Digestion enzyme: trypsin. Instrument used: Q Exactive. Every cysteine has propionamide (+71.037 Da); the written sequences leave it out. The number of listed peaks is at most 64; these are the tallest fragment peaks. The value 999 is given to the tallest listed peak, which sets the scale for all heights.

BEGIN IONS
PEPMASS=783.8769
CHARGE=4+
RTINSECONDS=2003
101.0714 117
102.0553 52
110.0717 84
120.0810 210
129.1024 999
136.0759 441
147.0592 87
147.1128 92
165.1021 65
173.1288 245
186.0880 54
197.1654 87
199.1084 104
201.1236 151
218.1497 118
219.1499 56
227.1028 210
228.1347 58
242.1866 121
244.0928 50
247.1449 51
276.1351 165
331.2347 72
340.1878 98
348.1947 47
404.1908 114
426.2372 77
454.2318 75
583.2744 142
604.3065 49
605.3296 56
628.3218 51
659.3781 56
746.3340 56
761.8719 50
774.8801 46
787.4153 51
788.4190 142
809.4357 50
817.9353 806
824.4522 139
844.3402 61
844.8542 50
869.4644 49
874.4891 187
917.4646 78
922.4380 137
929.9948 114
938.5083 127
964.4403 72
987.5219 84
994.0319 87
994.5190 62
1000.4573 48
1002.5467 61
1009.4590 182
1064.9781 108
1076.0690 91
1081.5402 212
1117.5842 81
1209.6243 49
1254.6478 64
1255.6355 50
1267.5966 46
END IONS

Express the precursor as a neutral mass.
3131.478 Da, where the mass equals 4 times (m/z − 1.00728).

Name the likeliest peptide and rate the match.
KIPELNEYQCGTYHMHSLEEAQEIAK
Match probability: 0.99

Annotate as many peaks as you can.
mz,ion
101.07,imm. Q
102.06,imm. E
110.07,imm. H
129.10,y1-H2O
136.08,imm. Y
147.11,y1
201.12,y2-NH3
218.15,y2
242.19,b2
331.23,y3
340.19,int(IPE)
454.23,int(PELN)
583.27,b14(3+)
659.38,y6
746.33,int(PELNEY)
761.87,y13(2+)
788.42,y7
824.45,b7
917.46,y8
922.44,y16(2+)
964.44,y24(3+)
987.52,b8
1000.46,y17-H2O(2+)
1009.46,y17(2+)
1064.98,y18-NH3(2+)
1117.58,y10
1254.65,y11
Likely interfering peptide: SIFQQLPTAGVKPDQLHSQTR/3 at m/z 784.42, with b3 348.19, b5 604.31, y5 628.32, y7 869.46, y9 1081.54